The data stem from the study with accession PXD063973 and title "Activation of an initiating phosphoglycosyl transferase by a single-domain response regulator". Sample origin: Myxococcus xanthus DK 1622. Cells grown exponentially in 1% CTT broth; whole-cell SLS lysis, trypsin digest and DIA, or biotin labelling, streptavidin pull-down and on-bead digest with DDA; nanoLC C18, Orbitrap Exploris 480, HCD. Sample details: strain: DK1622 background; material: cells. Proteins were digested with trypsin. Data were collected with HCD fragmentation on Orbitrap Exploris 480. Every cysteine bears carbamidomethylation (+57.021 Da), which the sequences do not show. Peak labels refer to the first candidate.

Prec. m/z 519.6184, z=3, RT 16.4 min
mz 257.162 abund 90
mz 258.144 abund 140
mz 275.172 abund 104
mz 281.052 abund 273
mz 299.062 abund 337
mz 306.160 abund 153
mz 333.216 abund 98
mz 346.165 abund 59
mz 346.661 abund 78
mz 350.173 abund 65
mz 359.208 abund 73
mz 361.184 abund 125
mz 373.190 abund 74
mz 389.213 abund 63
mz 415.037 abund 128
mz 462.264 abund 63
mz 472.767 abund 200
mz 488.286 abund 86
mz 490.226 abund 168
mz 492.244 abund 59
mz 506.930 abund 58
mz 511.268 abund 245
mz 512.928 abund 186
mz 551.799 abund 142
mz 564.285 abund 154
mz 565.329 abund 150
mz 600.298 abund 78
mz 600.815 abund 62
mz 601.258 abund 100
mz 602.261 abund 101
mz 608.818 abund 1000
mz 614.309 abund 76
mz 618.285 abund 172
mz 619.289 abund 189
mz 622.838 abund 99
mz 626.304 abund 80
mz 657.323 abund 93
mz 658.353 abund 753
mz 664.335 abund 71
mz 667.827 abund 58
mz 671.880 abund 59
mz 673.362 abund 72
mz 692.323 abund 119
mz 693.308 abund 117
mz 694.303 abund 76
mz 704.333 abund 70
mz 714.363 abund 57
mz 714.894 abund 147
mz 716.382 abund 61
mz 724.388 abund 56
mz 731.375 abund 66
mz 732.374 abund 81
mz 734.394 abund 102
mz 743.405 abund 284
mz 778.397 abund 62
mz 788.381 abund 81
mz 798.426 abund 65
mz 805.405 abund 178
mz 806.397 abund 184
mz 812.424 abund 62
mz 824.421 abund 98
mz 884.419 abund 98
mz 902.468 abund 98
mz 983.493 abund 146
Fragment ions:
| m/z | ion |
|---|---|
| 333.22 | y3 |
| 551.80 | y10 2+ |
| 608.82 | y11 2+ |
| 658.35 | y12 2+ |
| 714.89 | y13 2+ |
| 743.41 | y14 2+ |
| 734.39 | y14-H2O 2+ |
ID: AGLVNANRGEIEVSK
ID confidence: 99%
Close rivals: -
PTMs: none | Formula: C65H113N21O23 | Error: +1.0 ppm | Backbone bonds with an ion: 6 of 14 | Source protein: MotA/TolQ/ExbB proton channel family protein (MXAN_3003, Q1D811) | Order not fixed by the main ion series: A6-E12, V13-K15